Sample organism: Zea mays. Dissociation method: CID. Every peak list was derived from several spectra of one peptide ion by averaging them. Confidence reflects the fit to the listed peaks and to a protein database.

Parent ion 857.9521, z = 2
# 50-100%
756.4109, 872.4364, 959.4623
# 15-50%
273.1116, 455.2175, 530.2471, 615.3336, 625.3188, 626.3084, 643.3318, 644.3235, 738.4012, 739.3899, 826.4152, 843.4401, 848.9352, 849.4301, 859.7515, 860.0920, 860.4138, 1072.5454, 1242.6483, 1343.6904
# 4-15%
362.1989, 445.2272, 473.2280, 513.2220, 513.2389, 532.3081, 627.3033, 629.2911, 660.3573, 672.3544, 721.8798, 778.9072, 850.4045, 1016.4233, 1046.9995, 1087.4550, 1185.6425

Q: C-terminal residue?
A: Lysine (K).

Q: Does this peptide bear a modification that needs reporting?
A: Negative.

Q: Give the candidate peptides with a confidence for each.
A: TGNVTGLLSPDQGISGAK, 99%

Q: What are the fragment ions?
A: 362.1989 [y4], 532.3081 [y6], 660.3573 [y7], 872.4364 [y9], 959.4623 [y10], 1072.5454 [y11], 1185.6425 [y12], 1242.6483 [y13], 1343.6904 [y14], 672.3544 [y14^2], 721.8798 [y15^2], 778.9072 [y16^2], 273.1116 [b3], 473.2280 [b5], 530.2471 [b6], 643.3318 [b7], 756.4109 [b8], 843.4401 [b9], 455.2175 [b5-H2O], 513.2220 [b6-NH3], 625.3188 [b7-H2O], 626.3084 [b7-NH3], 738.4012 [b8-H2O], 739.3899 [b8-NH3], 826.4152 [b9-NH3], 445.2272 [a5], 615.3336 [a7], 848.9352 [prec-H2O^2], 849.4301 [prec-NH3^2], 627.3033 [b7-NH3 M+1]

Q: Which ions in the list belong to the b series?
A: b3, b5, b6, b7, b8 and b9.

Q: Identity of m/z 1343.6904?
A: It is y14 at m/z 1343.6904: the last 14 residues (TGLLSPDQGISGAK), charge 1+.